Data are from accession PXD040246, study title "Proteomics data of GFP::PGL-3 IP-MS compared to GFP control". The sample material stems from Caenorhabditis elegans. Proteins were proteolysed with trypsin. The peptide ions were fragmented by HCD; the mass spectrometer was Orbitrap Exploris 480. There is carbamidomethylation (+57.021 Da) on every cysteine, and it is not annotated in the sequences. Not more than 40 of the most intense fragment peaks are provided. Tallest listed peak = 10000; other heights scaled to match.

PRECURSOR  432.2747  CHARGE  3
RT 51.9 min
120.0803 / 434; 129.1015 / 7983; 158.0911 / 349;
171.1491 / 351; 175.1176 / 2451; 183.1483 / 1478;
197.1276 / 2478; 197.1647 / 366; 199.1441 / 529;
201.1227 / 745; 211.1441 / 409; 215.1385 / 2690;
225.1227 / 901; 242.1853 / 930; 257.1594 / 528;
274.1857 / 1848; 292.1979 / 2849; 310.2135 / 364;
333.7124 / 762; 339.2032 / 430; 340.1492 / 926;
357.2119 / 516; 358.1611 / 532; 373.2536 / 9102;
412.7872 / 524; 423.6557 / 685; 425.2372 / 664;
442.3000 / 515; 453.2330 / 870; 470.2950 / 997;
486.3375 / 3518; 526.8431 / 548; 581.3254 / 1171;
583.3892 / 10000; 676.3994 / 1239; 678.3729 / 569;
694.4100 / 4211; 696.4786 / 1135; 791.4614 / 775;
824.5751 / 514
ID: ELDLKIPIVVR (0.99)
Modifications: none | Elemental formula: C60H107N15O16 | Theoretical neutral mass: 1293.8020 Da | Precursor mass error: +0.2 ppm | Share of listed intensity explained: 75% | Bond coverage: 9 of 10 | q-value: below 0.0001 | Protein: Succinate--CoA ligase [ADP-forming] subunit beta, mitochondrial (suca-1, P53588) | Residues: 369-379 | Species: Caenorhabditis elegans | Order taken from the database: E1-L2
What each peak is: 175.1176: y1 +R; 274.1857: y2 +V; 373.2536: y3 +V; 486.3375: y4 +I; 583.3892: y5 +P; 292.1979: y5^2; 696.4786: y6 +I; 824.5751: y7 +K; 412.7872: y7^2; 526.8431: y9^2 +DL; 358.1611: b3 +ELD; 158.0911: y1-NH3; 257.1594: y2-NH3; 225.1227: b2-H2O; 340.1492: b3-H2O; 453.2330: b4-H2O; 581.3254: b5-H2O; 694.4100: b6-H2O; 791.4614: b7-H2O; 215.1385: a2; 171.1491: int. VV-CO; 183.1483: int. IP-CO; 199.1441: int. VV; 211.1441: int. IP; 242.1853: int. LK; 310.2135: int. PIV; 357.2119: int. DLK; 470.2950: int. LDLK